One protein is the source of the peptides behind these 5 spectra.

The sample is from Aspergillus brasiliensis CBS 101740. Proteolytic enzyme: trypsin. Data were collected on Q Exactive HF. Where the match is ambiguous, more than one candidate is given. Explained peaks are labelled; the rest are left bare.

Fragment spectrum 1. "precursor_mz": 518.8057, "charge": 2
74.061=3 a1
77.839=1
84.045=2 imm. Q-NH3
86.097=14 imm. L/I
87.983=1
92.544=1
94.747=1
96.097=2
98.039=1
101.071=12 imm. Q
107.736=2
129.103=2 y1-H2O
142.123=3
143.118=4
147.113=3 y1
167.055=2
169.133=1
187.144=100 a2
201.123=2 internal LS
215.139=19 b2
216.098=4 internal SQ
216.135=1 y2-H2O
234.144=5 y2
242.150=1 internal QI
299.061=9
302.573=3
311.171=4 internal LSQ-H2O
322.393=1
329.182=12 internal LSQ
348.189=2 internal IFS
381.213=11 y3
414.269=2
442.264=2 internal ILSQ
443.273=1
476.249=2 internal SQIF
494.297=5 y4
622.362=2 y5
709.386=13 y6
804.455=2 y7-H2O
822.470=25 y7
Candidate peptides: {"TILSQIFSK": "high"}

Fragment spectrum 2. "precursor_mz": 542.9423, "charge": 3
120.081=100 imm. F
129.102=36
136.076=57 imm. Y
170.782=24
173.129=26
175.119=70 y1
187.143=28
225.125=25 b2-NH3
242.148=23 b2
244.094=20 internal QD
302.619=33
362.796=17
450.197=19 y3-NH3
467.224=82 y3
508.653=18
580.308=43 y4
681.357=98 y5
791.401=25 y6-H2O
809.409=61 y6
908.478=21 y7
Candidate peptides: {"LQDQSFVQTIYER": "high"}

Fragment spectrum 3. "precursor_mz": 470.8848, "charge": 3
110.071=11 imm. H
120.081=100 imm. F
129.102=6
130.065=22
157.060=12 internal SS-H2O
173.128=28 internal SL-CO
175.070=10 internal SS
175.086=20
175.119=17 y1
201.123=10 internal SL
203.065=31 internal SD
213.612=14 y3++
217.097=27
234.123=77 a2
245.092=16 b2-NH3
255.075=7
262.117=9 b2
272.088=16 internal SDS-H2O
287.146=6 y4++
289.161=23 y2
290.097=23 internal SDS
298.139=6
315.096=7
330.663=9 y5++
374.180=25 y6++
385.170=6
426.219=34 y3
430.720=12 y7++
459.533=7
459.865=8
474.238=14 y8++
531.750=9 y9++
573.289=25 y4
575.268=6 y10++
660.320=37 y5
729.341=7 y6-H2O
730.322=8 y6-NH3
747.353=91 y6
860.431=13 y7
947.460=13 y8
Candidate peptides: {"NFSDSLSSFHNR": "high"}

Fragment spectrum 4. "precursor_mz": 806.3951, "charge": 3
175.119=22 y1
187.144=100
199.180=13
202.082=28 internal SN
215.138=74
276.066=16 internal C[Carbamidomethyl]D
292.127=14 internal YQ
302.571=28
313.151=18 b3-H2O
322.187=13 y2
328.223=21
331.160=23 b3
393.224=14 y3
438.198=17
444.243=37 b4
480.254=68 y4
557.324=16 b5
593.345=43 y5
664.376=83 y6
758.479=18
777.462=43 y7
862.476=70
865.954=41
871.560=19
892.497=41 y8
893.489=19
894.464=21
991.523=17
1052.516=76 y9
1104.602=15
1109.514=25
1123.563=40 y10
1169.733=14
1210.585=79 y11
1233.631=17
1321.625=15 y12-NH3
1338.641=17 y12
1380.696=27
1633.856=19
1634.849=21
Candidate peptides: {"TTQLLASSNYQSAC[Carbamidomethyl]DLALSAFR": "high"}

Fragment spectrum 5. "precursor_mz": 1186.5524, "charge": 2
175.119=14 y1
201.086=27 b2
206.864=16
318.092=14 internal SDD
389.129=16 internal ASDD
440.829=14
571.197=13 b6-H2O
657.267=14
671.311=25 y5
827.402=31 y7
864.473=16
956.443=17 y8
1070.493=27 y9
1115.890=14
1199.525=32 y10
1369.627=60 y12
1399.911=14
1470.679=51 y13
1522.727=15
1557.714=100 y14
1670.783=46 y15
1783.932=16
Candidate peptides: {"AEASDDLLSTGIENEGVGFYER": "high"}

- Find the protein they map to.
  Nephrocystin 3-like N-terminal domain-containing protein (ASPBRDRAFT_211648, A0A1L9U3L0).